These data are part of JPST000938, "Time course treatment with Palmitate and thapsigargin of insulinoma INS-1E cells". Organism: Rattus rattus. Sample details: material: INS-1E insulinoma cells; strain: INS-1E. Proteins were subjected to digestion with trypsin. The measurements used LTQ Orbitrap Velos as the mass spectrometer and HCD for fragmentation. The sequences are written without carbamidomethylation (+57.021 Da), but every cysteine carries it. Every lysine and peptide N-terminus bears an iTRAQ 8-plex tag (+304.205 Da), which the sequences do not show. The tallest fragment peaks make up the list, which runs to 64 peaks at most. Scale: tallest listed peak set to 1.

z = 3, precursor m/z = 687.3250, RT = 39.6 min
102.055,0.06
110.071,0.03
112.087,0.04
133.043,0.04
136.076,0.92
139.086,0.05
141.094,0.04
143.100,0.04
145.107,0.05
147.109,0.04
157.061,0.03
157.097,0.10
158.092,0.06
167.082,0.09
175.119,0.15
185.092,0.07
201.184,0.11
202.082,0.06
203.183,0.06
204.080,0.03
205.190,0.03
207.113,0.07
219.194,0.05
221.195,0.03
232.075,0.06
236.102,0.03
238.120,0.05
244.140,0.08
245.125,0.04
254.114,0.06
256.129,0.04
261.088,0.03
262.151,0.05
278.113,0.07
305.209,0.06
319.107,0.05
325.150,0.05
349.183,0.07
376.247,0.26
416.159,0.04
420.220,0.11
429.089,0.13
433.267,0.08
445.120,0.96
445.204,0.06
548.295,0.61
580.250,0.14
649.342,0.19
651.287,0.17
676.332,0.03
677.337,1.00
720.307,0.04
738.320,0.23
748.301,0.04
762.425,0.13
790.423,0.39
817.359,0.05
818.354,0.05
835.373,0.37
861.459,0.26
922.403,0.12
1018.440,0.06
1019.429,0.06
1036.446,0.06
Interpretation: AGDELAYNSPSACASSR (prob. 99%)
Mods: only the fixed ones | Calculated monoisotopic mass: 2058.9583 Da | Precursor error: -2.5 ppm | Backbone bonds with an ion: 16 of 16 | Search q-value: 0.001 | From protein: CDK2-associated and cullin domain-containing protein 1 (Cacul1, Q5XI53) | Position in protein: 328-344
Peak annotations: b4 at 677.337 | Imm-Y at 136.076 | b3 at 548.295 | b5 at 790.423 | y8 at 835.373 | b6 at 861.459 | b1 at 376.247 | y7 at 738.320 | a4 at 649.342 | y6 at 651.287 | y1 at 175.119 | y5 at 580.250 | a5 at 762.425 | y9 at 922.403 | y4 at 420.220 | int SP-CO at 157.097 | int SP-H2O at 167.082 | y2-H2O at 244.140 | b2 at 433.267 | int SP at 185.092 | y3 at 349.183 | int YN at 278.113 | y10 at 1036.446 | y10-NH3 at 1019.429 | y1-NH3 at 158.092 | int AC at 232.075 | Imm-E at 102.055 | y10-H2O at 1018.440 | int NS at 202.082 | cleaved tag at 305.209 | int PSA-H2O at 238.120 | int SAC at 319.107 | y8-H2O at 817.359 | y2 at 262.151 | Imm-C(cam) at 133.043 | int PSAC at 416.159 | Imm-R-NH3 at 112.087 | y7-H2O at 720.307 | int PSA at 256.129 | y2-NH3 at 245.125 | int AC-CO at 204.080